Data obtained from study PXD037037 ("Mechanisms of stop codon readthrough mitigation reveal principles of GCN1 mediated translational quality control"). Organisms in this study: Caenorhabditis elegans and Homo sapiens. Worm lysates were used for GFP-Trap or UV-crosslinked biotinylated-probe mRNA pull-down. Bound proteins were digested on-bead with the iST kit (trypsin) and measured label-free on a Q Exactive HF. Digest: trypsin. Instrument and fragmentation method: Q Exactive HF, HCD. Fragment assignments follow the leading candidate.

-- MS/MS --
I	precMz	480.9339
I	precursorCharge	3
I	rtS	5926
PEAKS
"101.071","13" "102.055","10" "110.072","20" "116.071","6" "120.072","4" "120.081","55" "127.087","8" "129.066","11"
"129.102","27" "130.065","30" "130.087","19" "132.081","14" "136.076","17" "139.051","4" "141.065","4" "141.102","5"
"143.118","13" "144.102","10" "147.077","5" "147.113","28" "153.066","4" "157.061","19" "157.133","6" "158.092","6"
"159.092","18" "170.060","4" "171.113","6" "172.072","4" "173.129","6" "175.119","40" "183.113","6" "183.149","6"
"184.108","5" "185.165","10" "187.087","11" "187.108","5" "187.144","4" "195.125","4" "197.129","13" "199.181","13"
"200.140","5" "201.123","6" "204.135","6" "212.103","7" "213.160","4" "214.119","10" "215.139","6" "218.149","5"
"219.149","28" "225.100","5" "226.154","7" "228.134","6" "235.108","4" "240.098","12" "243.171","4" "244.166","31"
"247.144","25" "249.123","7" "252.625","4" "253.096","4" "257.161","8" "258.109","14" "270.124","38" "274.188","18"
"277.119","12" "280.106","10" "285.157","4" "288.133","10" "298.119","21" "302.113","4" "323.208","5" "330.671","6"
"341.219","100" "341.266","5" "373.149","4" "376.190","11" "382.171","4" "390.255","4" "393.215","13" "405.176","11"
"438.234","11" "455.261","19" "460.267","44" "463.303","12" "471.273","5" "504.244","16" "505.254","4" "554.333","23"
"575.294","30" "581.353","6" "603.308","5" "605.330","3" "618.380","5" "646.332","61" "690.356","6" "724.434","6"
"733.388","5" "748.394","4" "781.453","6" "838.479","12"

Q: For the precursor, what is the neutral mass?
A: 1439.780 Da, which is the difference m/z − 1.00728 multiplied by 3.

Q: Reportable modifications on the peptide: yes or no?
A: None to report.

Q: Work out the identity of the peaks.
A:
mz,ion
101.071,imm. Q
102.055,imm. E
120.081,imm. F
129.102,y1-18
130.087,y1-17
147.113,y1
171.113,y3^2+
172.072,GGG internal
214.119,VGG internal
219.149,a2
226.154,y2-18
228.134,y4^2+
244.166,y2
247.144,b2
285.157,QVG internal
323.208,y3-18
341.219,y3
376.190,b3
405.176,FEQ internal
438.234,y4-17
455.261,y4
504.244,b4
554.333,y5
603.308,b5
724.434,y7
781.453,y8
838.479,y9

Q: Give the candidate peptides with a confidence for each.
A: VFEQVGGGLVNPPK (prob. 99%)

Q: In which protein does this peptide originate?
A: Protein F37C4.5 (CELE_ZK1055.7, O76449, Caenorhabditis elegans), residues 122 to 135.